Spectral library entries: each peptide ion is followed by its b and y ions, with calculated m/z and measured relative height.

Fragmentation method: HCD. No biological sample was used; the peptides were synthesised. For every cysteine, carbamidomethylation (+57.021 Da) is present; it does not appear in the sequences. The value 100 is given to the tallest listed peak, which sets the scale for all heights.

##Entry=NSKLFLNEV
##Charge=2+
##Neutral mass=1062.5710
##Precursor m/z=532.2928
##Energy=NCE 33
Mass       height     assignment
118.086    100        y_1
202.082    36         b_2
247.129    18         y_2
330.177    34         b_3
361.172    12         y_3
443.261    61         b_4
474.256    11         y_4
590.330    98         b_5
621.324    7          y_5
703.414    88         b_6
817.457    31         b_7
862.503    13         y_7
946.499    28         b_8

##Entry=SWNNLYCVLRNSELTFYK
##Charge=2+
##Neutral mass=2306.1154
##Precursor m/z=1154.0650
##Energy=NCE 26
Mass       height     assignment
147.113    10         y_1
310.176    100        y_2
457.245    81         y_3
558.292    89         y_4
615.289    14         b_5
671.376    53         y_5
778.352    11         b_6
818.880    37         b_13^2+
875.422    11         b_14^2+
925.946    53         b_15^2+
999.481    42         b_16^2+
1001.494   13         y_8
1017.509   17         y_16^2+
1081.012   58         b_17^2+
1306.636   15         b_10
1636.754   15         b_13
1997.954   11         b_16

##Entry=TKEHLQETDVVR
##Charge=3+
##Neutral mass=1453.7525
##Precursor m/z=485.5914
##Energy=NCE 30
Mass       height     assignment
175.119    34         y_1
230.150    20         b_2
248.629    7          b_4^2+
274.187    33         y_2
295.169    13         y_5^2+
305.171    10         b_5^2+
359.193    7          b_3
369.201    60         b_6^2+
373.256    52         y_3
423.719    11         y_7^2+
433.722    55         b_7^2+
480.261    90         y_8^2+
484.246    25         b_8^2+
488.283    91         y_4
496.251    55         b_4
541.759    22         b_9^2+
548.791    28         y_9^2+
589.330    94         y_5
591.293    13         b_10^2+
609.336    25         b_5
613.312    100        y_10^2+
677.360    47         y_11^2+
718.373    99         y_6
737.394    9          b_6
846.432    35         y_7
866.437    7          b_7
959.516    16         y_8
1082.511   3          b_9

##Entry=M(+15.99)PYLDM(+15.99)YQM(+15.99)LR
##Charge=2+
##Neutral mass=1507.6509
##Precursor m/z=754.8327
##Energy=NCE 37
Mass       height     assignment
175.119    78         y_1
245.095    98         b_2
288.203    35         y_2
363.684    2          y_5^2+
408.159    100        b_3
435.238    26         y_3
521.243    10         b_4
563.297    36         y_4
681.315    7          y_10^2+
726.360    49         y_5
873.396    21         y_6
988.423    36         y_7
1101.507   24         y_8
1264.570   7          y_9
1361.623   3          y_10

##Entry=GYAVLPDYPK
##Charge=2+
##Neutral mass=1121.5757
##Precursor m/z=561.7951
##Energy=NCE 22
Mass       height     assignment
147.113    1          y_1
221.092    50         b_2
244.166    8          y_2
292.129    69         b_3
310.158    1          y_5^2+
366.700    6          y_6^2+
391.198    40         b_4
407.229    4          y_3
416.234    2          y_7^2+
451.753    10         y_8^2+
504.282    26         b_5
522.256    2          y_4
533.284    2          y_9^2+
619.309    100        y_5
732.393    98         y_6
831.461    59         y_7
879.425    4          b_8
902.498    63         y_8

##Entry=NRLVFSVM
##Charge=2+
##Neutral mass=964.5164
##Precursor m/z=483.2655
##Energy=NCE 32
Mass       height     assignment
150.058    90         y_1
242.156    1          b_4^2+
249.127    19         y_2
271.151    8          b_2
315.690    1          b_5^2+
336.159    1          y_3
359.206    5          b_6^2+
384.235    11         b_3
483.304    40         b_4
630.372    30         b_5
717.404    100        b_6
816.473    46         b_7

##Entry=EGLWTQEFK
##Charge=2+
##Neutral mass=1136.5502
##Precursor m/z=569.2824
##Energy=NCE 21
Mass       height     assignment
147.113    13         y_1
187.071    10         b_2
294.181    16         y_2
300.155    17         b_3
419.708    24         y_6^2+
423.224    14         y_3
476.250    14         y_7^2+
486.235    5          b_4
504.761    1          y_8^2+
551.282    76         y_4
587.282    1          b_5
652.330    100        y_5
715.341    1          b_6
838.409    59         y_6
844.384    1          b_7
951.493    6          y_7
991.452    2          b_8
1008.515   1          y_8

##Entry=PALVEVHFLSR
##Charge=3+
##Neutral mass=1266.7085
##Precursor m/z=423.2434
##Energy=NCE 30
Mass       height     assignment
169.097    44         b_2
175.119    10         y_1
262.151    12         y_2
282.181    18         b_3
330.185    66         y_5^2+
373.713    12         b_7^2+
375.235    31         y_3
379.719    29         y_6^2+
381.250    8          b_4
444.240    24         y_7^2+
447.248    1          b_8^2+
493.775    60         y_8^2+
510.292    20         b_5
522.303    100        y_4
550.317    36         y_9^2+
585.835    38         y_10^2+
609.361    8          b_6
659.362    80         y_5
746.420    1          b_7
758.431    38         y_6
887.473    68         y_7
986.542    28         y_8

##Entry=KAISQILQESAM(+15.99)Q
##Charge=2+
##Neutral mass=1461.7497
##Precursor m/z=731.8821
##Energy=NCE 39
Mass       height     assignment
147.076    71         y_1
200.139    10         b_2
294.112    100        y_2
313.223    35         b_3
321.203    3          b_6^2+
365.149    9          y_3
377.745    6          b_7^2+
400.255    7          b_4
441.774    3          b_8^2+
452.181    5          y_4
506.295    4          b_9^2+
528.314    31         b_5
581.224    2          y_5
641.398    55         b_6
709.282    1          y_6
754.482    31         b_7
882.541    15         b_8
1011.583   7          b_9
1098.615   3          b_10
1169.652   3          b_11

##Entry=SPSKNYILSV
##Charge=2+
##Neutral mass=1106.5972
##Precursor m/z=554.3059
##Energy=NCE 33
Mass       height     assignment
118.086    22         y_1
185.092    12         b_2
205.118    100        y_2
272.124    2          b_3
318.202    6          y_3
339.166    4          b_6^2+
395.708    5          b_7^2+
400.219    7          b_4
431.286    1          y_4
452.250    3          b_8^2+
495.766    2          b_9^2+
510.790    2          y_9^2+
514.262    7          b_5
677.325    42         b_6
790.409    60         b_7
836.488    1          y_7
903.493    21         b_8
923.520    3          y_8
990.525    4          b_9

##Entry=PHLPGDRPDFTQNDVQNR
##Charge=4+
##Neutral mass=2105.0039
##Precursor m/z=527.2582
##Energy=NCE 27
Mass       height     assignment
175.119    8          y_1
235.119    43         b_2
258.648    5          y_4^2+
289.162    18         y_2
348.203    20         b_3
417.220    100        y_3
435.733    3          b_8^2+
493.246    16         b_9^2+
516.289    51         y_4
530.915    9          b_14^3+
566.780    38         b_10^2+
617.304    39         b_6
624.638    6          y_16^3+
631.316    27         y_5
681.333    41         b_12^2+
738.355    9          b_13^2+
745.359    34         y_6
745.361    34         y_12^2+
795.868    38         b_14^2+